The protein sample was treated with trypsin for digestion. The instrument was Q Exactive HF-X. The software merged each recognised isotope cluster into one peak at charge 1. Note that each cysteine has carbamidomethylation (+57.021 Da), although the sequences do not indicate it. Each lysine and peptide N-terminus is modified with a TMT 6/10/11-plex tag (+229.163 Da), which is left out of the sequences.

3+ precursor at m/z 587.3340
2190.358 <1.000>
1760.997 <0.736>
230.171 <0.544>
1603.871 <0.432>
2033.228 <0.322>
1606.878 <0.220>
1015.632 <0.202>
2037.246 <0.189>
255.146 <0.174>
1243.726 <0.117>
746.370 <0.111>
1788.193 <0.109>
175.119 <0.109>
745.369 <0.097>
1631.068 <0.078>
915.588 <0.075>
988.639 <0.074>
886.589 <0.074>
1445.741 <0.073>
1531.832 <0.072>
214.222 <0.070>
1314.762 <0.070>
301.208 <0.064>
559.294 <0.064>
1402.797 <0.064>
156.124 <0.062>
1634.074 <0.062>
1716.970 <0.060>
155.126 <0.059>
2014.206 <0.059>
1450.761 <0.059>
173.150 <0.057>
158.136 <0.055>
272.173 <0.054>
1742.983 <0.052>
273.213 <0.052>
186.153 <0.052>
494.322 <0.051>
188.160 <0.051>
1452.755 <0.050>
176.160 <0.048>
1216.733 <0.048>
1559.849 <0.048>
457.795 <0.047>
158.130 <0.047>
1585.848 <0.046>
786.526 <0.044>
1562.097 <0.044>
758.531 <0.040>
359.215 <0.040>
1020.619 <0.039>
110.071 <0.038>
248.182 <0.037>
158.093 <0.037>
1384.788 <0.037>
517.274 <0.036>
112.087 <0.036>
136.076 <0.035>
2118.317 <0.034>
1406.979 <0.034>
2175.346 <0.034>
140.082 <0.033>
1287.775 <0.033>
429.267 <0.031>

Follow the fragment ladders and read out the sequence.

Precursor m/z = 587.3340, charge = 3+, neutral mass = 1758.980 Da.

y series read C-terminus first; origin at water plus a proton (19.018):
y1 175.119: +156.101 = R
y2 272.173: +97.054 = P
y 517.274: +245.101 = possibly M + N (order not shown)
y 745.369: +228.095 = possibly D + L/I, or E + V, or M + P, or N + N (order not shown)
Between the last y ion and the whole peptide (MH+): 1014.62 = residues left unassigned

Reading the b ions from the N-terminus, with a proton (1.007) as the start:
b1 301.208: +300.201 = A with the terminal +229.16
b2 429.267: +128.059 = Q
b3 786.526: +357.259 = K(+229.16)
b5 1015.632: +229.106 = possibly Q + T (order not shown)
b7 1243.726: +228.094 = possibly D + L/I, or E + V, or M + P, or N + N (order not shown)
b8 1314.762: +71.036 = A

Between the cleavages of b 1314.762 and y 272.173, by the precursor mass: 174.06 = maybe S + S

That gives AQK(229.106 Da)(228.094 Da)A(174.06 Da)PR; these steps do not settle the rest.

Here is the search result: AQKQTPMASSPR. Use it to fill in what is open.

229.106 Da is QT, whose residues add up to 229.106.
228.094 Da is PM, whose residues add up to 228.093.
174.06 Da is SS, whose residues add up to 174.064.
Peptide mass: 1758.982 Da (calculated).

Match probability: 99%
Fragment ions: immonium R-17 112.087; y1-17 158.093; y1 175.119; whole tag 230.171; y2-17 255.146; y2 272.173; a1 273.213; b1 301.208; b2 429.267; b4(2+) 457.795; y5 517.274; y7 745.369; a3 758.531; b3 786.526; b5 1015.632; b7 1243.726; b8 1314.762